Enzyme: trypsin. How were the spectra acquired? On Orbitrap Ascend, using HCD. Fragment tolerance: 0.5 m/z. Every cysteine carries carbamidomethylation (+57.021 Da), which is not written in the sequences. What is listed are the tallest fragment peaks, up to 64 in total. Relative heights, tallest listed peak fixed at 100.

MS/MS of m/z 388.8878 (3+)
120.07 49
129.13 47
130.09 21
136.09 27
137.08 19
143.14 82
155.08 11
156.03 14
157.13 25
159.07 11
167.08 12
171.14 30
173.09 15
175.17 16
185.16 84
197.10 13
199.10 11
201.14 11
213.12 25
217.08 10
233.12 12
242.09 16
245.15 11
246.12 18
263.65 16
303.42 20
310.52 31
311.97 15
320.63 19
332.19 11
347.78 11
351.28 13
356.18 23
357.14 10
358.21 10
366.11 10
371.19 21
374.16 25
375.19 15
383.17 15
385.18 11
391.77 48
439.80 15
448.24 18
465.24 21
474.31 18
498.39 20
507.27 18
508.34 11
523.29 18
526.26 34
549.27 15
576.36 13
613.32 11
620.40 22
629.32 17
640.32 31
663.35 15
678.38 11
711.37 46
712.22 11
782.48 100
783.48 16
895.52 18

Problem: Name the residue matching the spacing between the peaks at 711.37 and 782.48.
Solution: That is a gap of 71.11, so it matches alanine (A) (residue mass 71.04).

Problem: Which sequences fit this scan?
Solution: AVVLAANHFGR[Label:13C(6)15N(4)] 99%

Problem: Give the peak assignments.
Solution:
ion	m/z
y7+	782.48
y1+	185.16
a2+	143.14
immonium F	120.07
y7++	391.77
y6+	711.37
y4+	526.26
y5+	640.32
b2+	171.14
y6++	356.18
y3-H2O+	371.19
y5++ or b7++	320.63
y8+	895.52
y8++	448.24
y4++ or b6++	263.65
y7+ 13C	783.48
y2+	242.09
y6+ 13C	712.22

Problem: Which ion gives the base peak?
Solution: The signal at m/z 782.48 is annotated y7+: the last 7 residues (AANHFGR), charge 1+.

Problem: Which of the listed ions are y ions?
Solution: y1, y2, y4, y5, y6, y7 and y8.